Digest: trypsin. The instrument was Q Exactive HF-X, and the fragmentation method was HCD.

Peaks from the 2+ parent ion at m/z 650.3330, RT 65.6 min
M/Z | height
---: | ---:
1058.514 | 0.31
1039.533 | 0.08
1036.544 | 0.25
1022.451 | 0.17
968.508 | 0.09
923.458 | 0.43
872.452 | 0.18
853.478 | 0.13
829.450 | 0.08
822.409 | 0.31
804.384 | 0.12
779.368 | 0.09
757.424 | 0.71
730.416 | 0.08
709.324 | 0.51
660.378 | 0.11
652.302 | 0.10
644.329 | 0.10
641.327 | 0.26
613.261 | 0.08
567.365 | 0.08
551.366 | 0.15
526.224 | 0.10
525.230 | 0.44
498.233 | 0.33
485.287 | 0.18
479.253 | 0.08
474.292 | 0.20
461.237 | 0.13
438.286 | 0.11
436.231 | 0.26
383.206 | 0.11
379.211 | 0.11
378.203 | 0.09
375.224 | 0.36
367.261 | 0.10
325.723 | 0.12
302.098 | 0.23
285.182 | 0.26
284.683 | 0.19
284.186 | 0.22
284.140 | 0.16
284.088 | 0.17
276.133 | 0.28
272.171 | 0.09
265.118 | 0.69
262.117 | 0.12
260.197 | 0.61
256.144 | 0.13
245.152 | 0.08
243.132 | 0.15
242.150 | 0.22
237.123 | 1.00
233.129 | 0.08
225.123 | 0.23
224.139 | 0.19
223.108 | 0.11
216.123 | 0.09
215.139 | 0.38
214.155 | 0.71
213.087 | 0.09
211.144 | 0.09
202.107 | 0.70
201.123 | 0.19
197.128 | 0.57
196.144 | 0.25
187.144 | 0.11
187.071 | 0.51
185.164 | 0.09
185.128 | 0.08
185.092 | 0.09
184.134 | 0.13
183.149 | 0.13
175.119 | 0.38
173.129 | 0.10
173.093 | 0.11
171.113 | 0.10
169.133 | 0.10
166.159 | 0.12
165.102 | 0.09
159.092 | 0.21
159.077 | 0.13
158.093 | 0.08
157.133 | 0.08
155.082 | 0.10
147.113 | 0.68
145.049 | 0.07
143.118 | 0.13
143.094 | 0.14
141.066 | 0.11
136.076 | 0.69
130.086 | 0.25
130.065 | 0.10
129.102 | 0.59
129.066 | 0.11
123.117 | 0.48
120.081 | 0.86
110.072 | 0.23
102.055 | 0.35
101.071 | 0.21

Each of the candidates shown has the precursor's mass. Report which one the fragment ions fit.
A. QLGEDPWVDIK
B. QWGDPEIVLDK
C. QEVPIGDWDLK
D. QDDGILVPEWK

Choice A, QLGEDPWVDIK. Matched ions (b and y): 9 for A, 3 for B, 3 for C and 1 for D.

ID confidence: firm
Assignments:
101.071,a1
102.055,immonium E
129.102,y1-H2O
130.086,y1-NH3
147.113,y1
159.092,immonium W
214.155,a2
224.139,b2-H2O
225.123,b2-NH3
242.150,b2
260.197,y2
284.088,internal-GED-H2O
302.098,internal-GED
375.224,y3
383.206,internal-PWV
474.292,y4
498.233,internal-DPWV
525.230,b5-H2O
641.327,parent-H2O++
660.378,y5
757.424,y6
872.452,y7
1022.451,b9-H2O
1058.514,y9